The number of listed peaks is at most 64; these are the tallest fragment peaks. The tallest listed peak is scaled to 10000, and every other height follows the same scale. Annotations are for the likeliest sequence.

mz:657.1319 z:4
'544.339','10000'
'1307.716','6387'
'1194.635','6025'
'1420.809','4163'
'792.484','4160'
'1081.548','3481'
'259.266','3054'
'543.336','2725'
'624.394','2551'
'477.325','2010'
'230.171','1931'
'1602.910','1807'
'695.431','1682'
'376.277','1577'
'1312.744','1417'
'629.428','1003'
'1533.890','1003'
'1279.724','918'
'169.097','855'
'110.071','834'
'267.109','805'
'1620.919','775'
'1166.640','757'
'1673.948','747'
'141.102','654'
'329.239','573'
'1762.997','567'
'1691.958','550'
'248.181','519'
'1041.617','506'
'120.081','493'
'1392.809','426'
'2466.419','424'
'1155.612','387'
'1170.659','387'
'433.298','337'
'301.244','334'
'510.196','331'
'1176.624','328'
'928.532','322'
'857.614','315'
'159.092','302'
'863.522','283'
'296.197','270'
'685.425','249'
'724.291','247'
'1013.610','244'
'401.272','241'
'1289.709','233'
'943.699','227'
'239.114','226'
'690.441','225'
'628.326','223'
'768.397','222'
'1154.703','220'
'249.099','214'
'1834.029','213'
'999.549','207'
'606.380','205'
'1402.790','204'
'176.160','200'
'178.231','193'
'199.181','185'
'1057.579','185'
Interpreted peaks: y1 +K[TMT6plex] at 376.277, y2 +T at 477.325, y3 +F at 624.394, y4 +A at 695.431, y5 +P at 792.484, y6 +A at 863.522, b2 +HE at 267.109, b5 +GAD at 510.196, b7 +VD at 724.291, b8 +K[TMT6plex] at 1081.548, b9 +L at 1194.635, b10 +I at 1307.716, b11 +L at 1420.809, b12 +L at 1533.890, b13 +S at 1620.919, b14 +A at 1691.958, b15 +A at 1762.997, b16 +A at 1834.029, y3-H2O at 606.380, b2-H2O at 249.099, b9-H2O at 1176.624, b10-H2O at 1289.709, b11-H2O at 1402.790, b13-H2O at 1602.910, b14-H2O at 1673.948, a2 at 239.114, a9 at 1166.640, a10 at 1279.724, a11 at 1392.809, int AP-CO at 141.102, int AP at 169.097, imm H at 110.071, imm F at 120.081, cleaved tag at 230.171
ID: HEGADVDK[TMT6plex]LILLSAAAPAFTK[TMT6plex]
Est. probability: 0.99
Formula: C114[13C]8H199N27[15N]2O34
Theoretical neutral mass: 2624.4943 Da
Error: +1.6 ppm
Cleavages seen: 16 of 20
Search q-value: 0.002
Species: Bacillus subtilis

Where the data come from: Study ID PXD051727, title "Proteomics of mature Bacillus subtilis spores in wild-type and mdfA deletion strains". The material is from Bacillus subtilis PY79. Experimental condition: strain: PY79; material: mature spores; extract: high pH reversed-phase peptide fraction; fraction: 6. The sample was digested using trypsin. Run on Orbitrap Fusion.